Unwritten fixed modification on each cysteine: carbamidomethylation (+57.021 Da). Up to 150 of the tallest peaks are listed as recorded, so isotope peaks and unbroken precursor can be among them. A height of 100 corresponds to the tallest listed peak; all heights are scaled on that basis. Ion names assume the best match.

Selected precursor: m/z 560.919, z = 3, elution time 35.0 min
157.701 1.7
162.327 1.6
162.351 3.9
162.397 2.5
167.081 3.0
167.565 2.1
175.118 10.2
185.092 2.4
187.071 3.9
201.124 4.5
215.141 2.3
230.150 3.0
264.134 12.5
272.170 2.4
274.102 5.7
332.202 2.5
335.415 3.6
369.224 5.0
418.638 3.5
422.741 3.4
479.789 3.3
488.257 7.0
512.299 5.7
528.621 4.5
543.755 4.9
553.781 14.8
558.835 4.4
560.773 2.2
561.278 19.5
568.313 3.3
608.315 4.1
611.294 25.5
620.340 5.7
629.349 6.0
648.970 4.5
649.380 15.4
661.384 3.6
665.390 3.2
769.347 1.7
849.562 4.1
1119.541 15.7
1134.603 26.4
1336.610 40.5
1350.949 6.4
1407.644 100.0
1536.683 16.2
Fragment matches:
175.118,y1
187.071,internal-GE
274.102,b3
422.741,y8 2+
488.257,y9 2+
553.781,y10 2+
611.294,y11 2+
1336.610,y12
1407.644,y13
1536.683,y14
Assignment: SGEADDMMASQGGLRR
Chance of being right: 0.99
Elemental formula: C64H109N23O26S2 | Calculated monoisotopic mass: 1679.7356 Da | Intensity explained: 53% | Cleavages seen: 8 of 15 | Order not fixed by the main ion series: S1-G2, A9-R15

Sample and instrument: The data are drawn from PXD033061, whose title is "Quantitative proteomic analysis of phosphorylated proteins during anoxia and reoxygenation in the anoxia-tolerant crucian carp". Origin (species): Carassius carassius. For digestion, trypsin was used. The instrument in this experiment was Q Exactive.